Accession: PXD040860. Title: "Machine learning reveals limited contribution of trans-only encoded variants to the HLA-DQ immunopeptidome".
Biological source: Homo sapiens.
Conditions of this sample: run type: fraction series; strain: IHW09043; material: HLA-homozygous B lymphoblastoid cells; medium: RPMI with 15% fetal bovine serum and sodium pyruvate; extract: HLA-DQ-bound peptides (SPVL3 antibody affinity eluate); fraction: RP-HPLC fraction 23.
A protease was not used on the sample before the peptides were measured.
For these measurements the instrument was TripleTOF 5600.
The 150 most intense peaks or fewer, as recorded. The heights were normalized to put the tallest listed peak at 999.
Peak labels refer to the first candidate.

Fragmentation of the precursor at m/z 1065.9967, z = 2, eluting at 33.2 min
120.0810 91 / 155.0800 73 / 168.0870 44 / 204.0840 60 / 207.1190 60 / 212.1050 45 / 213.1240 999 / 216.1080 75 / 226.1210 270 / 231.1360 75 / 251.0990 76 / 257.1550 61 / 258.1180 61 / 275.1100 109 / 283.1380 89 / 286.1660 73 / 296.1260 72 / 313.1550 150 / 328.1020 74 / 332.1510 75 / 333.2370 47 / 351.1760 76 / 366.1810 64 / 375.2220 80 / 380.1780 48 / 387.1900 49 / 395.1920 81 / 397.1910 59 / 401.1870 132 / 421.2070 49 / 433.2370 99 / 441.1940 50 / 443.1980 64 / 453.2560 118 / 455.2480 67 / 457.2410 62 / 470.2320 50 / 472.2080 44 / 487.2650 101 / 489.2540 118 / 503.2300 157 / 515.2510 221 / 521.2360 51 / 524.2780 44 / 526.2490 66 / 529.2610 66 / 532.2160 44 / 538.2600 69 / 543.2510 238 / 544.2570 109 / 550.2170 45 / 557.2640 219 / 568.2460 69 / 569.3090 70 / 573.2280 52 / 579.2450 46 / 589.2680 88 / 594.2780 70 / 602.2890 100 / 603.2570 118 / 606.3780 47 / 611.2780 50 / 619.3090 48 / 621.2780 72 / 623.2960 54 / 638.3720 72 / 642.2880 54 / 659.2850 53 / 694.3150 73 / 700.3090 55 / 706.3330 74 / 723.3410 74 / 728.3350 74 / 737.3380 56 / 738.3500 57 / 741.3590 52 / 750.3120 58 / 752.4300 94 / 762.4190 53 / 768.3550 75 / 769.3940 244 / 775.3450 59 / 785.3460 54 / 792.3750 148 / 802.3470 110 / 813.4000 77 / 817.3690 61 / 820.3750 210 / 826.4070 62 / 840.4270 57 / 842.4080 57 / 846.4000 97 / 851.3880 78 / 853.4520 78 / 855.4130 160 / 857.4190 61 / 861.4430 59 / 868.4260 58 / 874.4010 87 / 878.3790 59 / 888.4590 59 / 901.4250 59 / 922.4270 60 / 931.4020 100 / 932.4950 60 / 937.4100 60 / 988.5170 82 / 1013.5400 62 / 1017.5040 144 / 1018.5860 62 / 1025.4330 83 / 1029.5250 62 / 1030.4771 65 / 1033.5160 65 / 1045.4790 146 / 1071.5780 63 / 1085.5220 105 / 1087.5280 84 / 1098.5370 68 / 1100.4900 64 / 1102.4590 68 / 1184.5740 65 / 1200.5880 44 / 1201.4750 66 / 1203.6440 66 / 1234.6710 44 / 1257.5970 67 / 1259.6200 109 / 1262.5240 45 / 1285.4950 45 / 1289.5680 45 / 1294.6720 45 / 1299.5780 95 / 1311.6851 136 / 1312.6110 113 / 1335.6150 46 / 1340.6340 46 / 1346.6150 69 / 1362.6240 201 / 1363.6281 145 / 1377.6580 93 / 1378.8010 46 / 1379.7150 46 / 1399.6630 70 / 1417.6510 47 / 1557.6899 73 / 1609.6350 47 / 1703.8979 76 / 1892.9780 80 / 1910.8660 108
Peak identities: 213.1240 = y2, 769.3940 = y7, 543.2510 = b5, 820.3750 = b8, 1362.6240 = b13, 503.2300 = internal PQGGY, 313.1550 = internal PQS, 792.3750 = a8, 1045.4790 = b10, 1363.6281 = b13 13C, 1311.6851 = y12, 802.3470 = b8-H2O, 544.2570 = b5 13C, 120.0810 = immonium F, 283.1380 = internal PQG, 155.0800 = b2, 1102.4590 = b11, 526.2490 = b5-NH3, 457.2410 = y4, 1029.5250 = y9, 397.1910 = b4-H2O
Sequence: GPYPQGGYPQGPYPQSPFPP - 0.90
Molecular formula: C102H135N23O28 | Monoisotopic mass: 2129.9847 Da | Share of listed intensity explained: 28% | Bonds covered: 8 of 19 | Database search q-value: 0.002 | Protein: Protein lifeguard 1 (GRINA, Q7Z429) | Protein positions: 92-111 | Taxon: Homo sapiens